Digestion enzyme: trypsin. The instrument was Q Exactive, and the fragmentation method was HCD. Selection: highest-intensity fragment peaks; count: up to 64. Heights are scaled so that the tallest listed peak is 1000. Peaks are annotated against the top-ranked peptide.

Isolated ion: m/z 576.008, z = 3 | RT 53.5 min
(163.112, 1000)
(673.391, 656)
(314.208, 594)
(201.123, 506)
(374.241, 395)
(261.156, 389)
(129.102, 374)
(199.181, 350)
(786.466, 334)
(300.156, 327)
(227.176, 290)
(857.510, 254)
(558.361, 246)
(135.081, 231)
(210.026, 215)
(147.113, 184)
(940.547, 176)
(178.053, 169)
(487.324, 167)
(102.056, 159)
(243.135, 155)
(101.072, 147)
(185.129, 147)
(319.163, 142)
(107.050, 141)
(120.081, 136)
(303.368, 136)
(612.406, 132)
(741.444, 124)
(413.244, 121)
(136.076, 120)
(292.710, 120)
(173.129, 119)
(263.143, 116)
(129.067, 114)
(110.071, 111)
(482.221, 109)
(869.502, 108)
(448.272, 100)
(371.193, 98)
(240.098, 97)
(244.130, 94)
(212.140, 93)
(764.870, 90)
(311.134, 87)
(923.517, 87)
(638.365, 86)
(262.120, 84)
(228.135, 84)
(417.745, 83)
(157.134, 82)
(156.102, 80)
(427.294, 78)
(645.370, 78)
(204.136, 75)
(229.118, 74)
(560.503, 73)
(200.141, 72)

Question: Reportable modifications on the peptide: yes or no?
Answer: No, there is none to report.

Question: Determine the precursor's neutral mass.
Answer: (m/z − 1.00728) × 3 = 1725.002 Da.

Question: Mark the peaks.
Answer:
101.072 → imm Q
102.056 → imm E
129.102 → b2++
147.113 → y1
244.130 → y2-NH3
261.156 → y2
300.156 → ALD internal
371.193 → IEQ internal
374.241 → y3
487.324 → y4
558.361 → y5
612.406 → b5
673.391 → y6
741.444 → b6
786.466 → y7
857.510 → y8
869.502 → b7
923.517 → b8-NH3
940.547 → b8

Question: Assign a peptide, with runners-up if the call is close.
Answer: KKLEIEQALDAILNK
Conf.: confident, 99%

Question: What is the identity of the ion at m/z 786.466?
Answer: Identity of m/z 786.466: y7 - the last 7 residues (LDAILNK), charge 1+.

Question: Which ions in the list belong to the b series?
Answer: b2, b5, b6, b7 and b8.